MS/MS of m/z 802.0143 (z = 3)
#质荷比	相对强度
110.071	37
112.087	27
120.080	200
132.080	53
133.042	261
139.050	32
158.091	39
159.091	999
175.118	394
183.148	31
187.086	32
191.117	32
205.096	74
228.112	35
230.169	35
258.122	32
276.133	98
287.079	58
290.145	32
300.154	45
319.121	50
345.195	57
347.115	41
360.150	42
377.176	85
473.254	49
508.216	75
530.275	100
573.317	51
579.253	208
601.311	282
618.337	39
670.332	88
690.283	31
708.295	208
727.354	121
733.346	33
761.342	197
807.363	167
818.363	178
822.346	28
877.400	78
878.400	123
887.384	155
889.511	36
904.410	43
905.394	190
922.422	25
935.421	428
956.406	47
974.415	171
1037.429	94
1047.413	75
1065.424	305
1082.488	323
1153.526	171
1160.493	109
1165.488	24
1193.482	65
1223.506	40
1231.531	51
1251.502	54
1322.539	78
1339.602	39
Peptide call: [+229.1629]-DQGAC[+57.0215]GSC[+57.0215]WAFGAVEAMSDR - 0.99
PTMs: a TMT 6/10/11-plex tag on the N-terminus, carbamidomethylation on C5 and carbamidomethylation on C8 | Formula: C96[13C]4H151N28[15N]O34S3 | Theoretical neutral mass: 2403.0245 Da | Precursor mass error: -1.4 ppm | Intensity explained: 85% | Backbone bonds with an ion: 19 of 19 | Neutral mass: 2403.021 Da
Assigned peaks:
* 112.087 = immonium R-NH3
* 120.080 = immonium F
* 133.042 = immonium C(cam)
* 158.091 = y1-NH3
* 159.091 = immonium W
* 175.118 = y1
* 205.096 = int. FG
* 230.169 = intact tag
* 258.122 = int. WA
* 276.133 = int. AFG
* 290.145 = y2
* 300.154 = int. AVE
* 319.121 = int. C[+57.0215]W-CO
* 345.195 = b1
* 347.115 = int. C[+57.0215]W
* 360.150 = y3-NH3
* 377.176 = y3
* 473.254 = b2
* 508.216 = y4
* 530.275 = b3
* 573.317 = a4
* 579.253 = y5
* 601.311 = b4
* 690.283 = y6-H2O
* 708.295 = y6
* 733.346 = a5
* 761.342 = b5
* 807.363 = y7
* 818.363 = b6
* 822.346 = y15^2+
* 877.400 = a7
* 878.400 = y8
* 887.384 = b7-H2O
* 905.394 = b7
* 935.421 = y9
* 1037.429 = a8
* 1047.413 = b8-H2O
* 1065.424 = b8
* 1082.488 = y10
* 1153.526 = y11
* 1223.506 = a9
* 1251.502 = b9
* 1322.539 = b10
* 1339.602 = y12

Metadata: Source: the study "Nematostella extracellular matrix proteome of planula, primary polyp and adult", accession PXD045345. Source organism: Nematostella vectensis. Sample details: material: decellularized mesoglea (extracellular matrix). Peptides were generated by digestion with trypsin. Data were collected on Q Exactive.